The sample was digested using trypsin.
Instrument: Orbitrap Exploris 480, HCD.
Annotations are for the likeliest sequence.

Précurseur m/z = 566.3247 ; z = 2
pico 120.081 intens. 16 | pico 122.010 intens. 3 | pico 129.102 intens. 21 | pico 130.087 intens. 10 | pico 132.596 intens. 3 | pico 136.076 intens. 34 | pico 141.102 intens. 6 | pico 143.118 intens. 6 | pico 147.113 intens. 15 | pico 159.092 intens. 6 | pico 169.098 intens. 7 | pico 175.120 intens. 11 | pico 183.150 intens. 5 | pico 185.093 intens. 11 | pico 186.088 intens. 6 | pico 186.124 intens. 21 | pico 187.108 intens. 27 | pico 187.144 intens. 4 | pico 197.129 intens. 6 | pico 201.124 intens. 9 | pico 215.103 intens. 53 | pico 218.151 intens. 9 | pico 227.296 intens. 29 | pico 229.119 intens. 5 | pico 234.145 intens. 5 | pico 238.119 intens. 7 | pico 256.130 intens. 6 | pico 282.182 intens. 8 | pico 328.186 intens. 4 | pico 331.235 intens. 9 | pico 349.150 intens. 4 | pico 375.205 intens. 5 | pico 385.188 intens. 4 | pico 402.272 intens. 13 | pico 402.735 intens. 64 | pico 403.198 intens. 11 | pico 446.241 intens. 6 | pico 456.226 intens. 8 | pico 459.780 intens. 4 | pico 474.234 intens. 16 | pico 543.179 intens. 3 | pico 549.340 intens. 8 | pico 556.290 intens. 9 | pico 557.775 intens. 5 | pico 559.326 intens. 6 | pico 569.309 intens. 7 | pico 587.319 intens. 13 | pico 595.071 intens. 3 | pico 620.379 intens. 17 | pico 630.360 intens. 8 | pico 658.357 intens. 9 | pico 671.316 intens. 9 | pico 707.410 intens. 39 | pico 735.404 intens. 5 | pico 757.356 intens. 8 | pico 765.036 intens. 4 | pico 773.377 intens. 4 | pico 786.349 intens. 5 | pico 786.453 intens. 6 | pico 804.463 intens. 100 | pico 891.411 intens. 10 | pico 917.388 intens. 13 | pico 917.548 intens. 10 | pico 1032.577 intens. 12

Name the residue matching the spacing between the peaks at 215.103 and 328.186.
Delta = 113.083; match: leucine or isoleucine (L/I) (residue mass 113.084).

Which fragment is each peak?
147.113 is y(1)+ +K, 218.151 is y(2)+ +A, 331.235 is y(3)+ +L, 402.272 is y(4)+ +A, 549.340 is y(5)+ +F, 620.379 is y(6)+ +A, 707.410 is y(7)+ +S, 804.463 is y(8)+ +P, 402.735 is y(8)++, 917.548 is y(9)+ +L, 1032.577 is y(10)+ +D, 215.103 is b(2)+ +VD, 328.186 is b(3)+ +L, 129.102 is y(1)-H2O+, 130.087 is y(1)-NH3+, 201.124 is y(2)-NH3+, 786.453 is y(8)-H2O+, 187.108 is a(2)+, 185.093 is internal PS, 229.119 is internal DL, 238.119 is internal PSA-H2O, 256.130 is internal PSA, 403.198 is internal PSAF, 474.234 is internal PSAFA, 587.319 is internal PSAFAL, 120.081 is immonium F

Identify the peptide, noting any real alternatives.
1. VDLPSAFALAK | confident

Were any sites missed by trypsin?
It has none.

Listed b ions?
b2 and b3.

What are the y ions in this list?
y1, y2, y3, y4, y5, y6, y7, y8, y9 and y10.